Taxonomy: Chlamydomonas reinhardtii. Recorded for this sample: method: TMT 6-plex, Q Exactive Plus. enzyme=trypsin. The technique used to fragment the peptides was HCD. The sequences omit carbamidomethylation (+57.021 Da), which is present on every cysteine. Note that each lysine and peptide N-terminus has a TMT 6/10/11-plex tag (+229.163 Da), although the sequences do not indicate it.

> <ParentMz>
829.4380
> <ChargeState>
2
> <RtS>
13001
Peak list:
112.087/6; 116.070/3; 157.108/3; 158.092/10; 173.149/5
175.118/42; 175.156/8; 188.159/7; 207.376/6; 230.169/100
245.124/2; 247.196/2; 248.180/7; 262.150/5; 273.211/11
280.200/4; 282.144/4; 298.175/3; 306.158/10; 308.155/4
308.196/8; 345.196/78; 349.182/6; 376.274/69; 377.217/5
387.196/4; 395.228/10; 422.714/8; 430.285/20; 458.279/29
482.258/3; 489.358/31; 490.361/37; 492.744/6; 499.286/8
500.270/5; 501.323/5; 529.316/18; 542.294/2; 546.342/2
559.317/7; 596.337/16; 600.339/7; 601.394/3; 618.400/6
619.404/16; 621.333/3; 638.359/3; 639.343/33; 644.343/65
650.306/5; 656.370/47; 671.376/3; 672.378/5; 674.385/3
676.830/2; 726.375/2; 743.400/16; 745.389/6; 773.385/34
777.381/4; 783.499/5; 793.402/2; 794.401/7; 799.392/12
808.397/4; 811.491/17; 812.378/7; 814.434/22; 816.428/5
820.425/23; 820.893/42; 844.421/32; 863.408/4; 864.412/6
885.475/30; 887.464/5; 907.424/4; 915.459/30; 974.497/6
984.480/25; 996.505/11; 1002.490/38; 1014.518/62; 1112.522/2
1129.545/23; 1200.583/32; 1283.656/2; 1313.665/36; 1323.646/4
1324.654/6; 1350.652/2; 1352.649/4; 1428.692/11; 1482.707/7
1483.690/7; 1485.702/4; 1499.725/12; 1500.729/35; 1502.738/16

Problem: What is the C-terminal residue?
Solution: Arginine (R).

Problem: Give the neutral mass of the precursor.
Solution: Take the m/z, subtract 1.00728, multiply what remains by 2, and you get 1656.861 Da.

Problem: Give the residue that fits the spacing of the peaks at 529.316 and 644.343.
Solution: The gap equals 115.027 and corresponds to aspartate (D), which has a residue mass of 115.027.

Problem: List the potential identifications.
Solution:
- DIADEAASPPISSR (90%)

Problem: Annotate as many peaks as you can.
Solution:
mz,ion
230.169,whole tag
345.196,b1
644.343,b4
1014.518,y10
656.370,y6
175.118,y1
1002.490,b8
1313.665,y13
773.385,b5
639.343,y6-NH3
844.421,b6
1200.583,y12
885.475,y9
915.459,b7
458.279,b2
984.480,b8-H2O
820.425,precursor-H2O^2
1129.545,y11
814.434,y8
430.285,a2
529.316,b3
743.400,y7
996.505,y10-H2O
395.228,int. SPPI
158.092,y1-NH3
308.196,int. PPI
559.317,y5
349.182,y3
745.389,a5
974.497,a8
112.087,imm. R-NH3
262.150,y2
816.428,a6
501.323,a3
887.464,a7
282.144,int. SPP
298.175,int. PIS
157.108,y1-H2O
638.359,y6-H2O
482.258,int. PPISS
1112.522,y11-NH3
245.124,y2-NH3
726.375,y7-NH3
542.294,y5-NH3

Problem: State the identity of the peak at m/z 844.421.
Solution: Ion b6 is the peak at m/z 844.421: the first 6 residues (DIADEA), charge 1+.

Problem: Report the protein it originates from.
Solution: Uncharacterized protein (CHLRE_03g169750v5, A8IEU5), residues 184 to 197.

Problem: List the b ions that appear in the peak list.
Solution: b1, b2, b3, b4, b5, b6, b7 and b8.

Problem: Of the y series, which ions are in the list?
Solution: y1, y2, y3, y5, y6, y7, y8, y9, y10, y11, y12 and y13.